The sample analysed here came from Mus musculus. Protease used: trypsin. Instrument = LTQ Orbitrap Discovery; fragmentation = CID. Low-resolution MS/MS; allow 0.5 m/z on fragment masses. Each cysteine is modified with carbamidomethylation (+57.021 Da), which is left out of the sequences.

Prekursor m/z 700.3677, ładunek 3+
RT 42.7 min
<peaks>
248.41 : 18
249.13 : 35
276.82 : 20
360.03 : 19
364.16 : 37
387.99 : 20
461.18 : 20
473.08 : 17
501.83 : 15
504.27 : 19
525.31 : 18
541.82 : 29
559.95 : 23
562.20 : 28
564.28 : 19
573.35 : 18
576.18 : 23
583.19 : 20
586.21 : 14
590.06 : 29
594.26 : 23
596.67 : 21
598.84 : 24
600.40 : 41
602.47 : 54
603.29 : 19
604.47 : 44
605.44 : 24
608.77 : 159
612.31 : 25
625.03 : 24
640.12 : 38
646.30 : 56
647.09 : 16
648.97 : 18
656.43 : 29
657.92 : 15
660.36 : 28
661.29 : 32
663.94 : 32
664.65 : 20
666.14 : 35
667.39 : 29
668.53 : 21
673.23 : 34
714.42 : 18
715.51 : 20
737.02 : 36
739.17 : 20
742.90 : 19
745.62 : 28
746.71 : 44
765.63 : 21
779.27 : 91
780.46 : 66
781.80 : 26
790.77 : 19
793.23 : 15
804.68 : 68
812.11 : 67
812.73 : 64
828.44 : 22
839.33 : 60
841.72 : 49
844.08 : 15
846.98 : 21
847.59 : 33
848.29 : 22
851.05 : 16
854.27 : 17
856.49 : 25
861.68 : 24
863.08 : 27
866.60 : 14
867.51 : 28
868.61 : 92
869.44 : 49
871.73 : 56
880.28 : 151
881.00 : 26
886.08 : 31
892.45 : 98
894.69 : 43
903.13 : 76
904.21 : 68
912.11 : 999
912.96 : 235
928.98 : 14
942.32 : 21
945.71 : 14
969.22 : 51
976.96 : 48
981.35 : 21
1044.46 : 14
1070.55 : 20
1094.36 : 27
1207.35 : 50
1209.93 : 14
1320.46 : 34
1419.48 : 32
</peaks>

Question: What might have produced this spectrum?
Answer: YLSLMEDKNLLLM[+15.9949]DKEK (99%)

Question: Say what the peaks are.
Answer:
y5+ 666.14
y6+ 779.27
y7+ 892.45
y14++ 868.61
y15++ 912.11
b3+ 364.16
b9+ 1094.36
b10++ 604.47
b15+++ 608.77
b16++ 976.96
a2+ 249.13

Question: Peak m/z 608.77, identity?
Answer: The ion observed at m/z 608.77 is b15+++. It represents the first 15 residues (YLSLMEDKNLLLMDK), charge 3+.

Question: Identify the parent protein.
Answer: Ryanodine receptor 2 (Ryr2, E9Q401), residues 305 to 321.

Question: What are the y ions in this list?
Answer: y5, y6, y7, y14 and y15.